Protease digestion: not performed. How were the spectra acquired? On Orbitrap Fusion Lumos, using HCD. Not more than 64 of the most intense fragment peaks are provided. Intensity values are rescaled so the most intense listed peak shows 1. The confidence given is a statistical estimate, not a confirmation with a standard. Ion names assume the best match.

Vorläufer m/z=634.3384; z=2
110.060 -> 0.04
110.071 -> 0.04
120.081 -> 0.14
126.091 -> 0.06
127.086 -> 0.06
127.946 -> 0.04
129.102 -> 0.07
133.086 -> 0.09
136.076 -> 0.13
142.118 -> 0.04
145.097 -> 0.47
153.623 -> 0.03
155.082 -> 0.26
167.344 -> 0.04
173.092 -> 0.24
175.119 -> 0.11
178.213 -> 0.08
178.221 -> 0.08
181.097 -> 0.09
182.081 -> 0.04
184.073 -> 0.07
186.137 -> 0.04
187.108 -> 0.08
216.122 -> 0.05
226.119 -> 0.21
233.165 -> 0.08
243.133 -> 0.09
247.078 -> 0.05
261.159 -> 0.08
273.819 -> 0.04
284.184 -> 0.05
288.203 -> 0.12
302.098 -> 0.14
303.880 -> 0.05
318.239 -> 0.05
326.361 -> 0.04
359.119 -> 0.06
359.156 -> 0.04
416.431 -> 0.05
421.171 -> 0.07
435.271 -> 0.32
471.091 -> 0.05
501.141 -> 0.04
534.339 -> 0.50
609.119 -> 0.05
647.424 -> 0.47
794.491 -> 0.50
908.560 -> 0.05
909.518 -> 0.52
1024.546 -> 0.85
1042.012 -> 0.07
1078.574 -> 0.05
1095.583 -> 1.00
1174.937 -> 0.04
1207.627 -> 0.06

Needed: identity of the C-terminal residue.
That is arginine (R).

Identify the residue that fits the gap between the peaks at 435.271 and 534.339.
The two peaks differ by 99.068; this matches valine (V), residue mass 99.068.

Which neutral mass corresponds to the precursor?
Using (m/z − 1.00728) × 2, the mass is 1266.662 Da.

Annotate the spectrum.
y1 +R at 175.119 | y2 +L at 288.203 | y3 +F at 435.271 | y4 +V at 534.339 | y5 +L at 647.424 | y6 +F at 794.491 | y7 +D at 909.518 | y8 +D at 1024.546 | y9 +A at 1095.583 | b2 +AT at 173.092 | b4 +AD at 359.156 | b2-18 at 155.082 | b3-18 at 226.119 | a2 at 145.097 | FL-28 internal at 233.165 | FL internal at 261.159 | ADD internal at 302.098 | F immonium at 120.081

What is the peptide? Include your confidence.
ATADDFLVFLR (0.99)

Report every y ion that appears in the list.
y1, y2, y3, y4, y5, y6, y7, y8 and y9.